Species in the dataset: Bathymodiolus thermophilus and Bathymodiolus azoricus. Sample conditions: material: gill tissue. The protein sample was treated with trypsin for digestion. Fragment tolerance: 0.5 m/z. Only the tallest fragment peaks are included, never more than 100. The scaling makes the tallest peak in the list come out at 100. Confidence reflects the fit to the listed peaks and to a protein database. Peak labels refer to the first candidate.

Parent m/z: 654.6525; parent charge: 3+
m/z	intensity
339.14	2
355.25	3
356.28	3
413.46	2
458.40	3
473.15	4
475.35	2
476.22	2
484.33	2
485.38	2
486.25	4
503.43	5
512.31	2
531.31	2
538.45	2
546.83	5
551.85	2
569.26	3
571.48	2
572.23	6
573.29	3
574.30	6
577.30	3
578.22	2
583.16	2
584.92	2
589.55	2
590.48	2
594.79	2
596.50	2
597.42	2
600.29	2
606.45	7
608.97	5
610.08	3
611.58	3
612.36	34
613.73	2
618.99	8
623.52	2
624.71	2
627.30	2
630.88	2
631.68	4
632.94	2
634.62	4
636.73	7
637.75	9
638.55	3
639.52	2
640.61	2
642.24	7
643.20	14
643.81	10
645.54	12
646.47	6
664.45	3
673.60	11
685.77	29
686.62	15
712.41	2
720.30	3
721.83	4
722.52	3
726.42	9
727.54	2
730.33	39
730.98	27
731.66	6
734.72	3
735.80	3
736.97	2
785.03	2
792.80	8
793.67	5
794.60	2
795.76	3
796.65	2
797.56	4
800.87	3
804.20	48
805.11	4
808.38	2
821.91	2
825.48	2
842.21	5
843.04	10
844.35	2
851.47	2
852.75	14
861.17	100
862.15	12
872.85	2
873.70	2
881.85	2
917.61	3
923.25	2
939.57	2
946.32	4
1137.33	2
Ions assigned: {"y3 +HAK": 355.25, "y4 +E": 484.33, "y5 +I": 597.42, "y6 +E": 726.42, "y8 +NV": 939.57, "y11^2 +ENY": 673.60, "y12^2 +N": 730.33, "y14^2 +NF": 861.17, "y15^3 +I": 612.36, "b4": 356.28, "y13^2 or b14^2": 804.20, "y6 iso1": 727.54}
Likeliest peptide: AGINFNENYNVEIEHAK
Est. probability: 99%
PTMs: none; Molecular formula: C86H128N24O29; Calculated mass: 1960.9279 Da; Matched intensity: 39%; Backbone bonds with an ion: 10 of 16; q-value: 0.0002; Precursor neutral mass: 1960.936 Da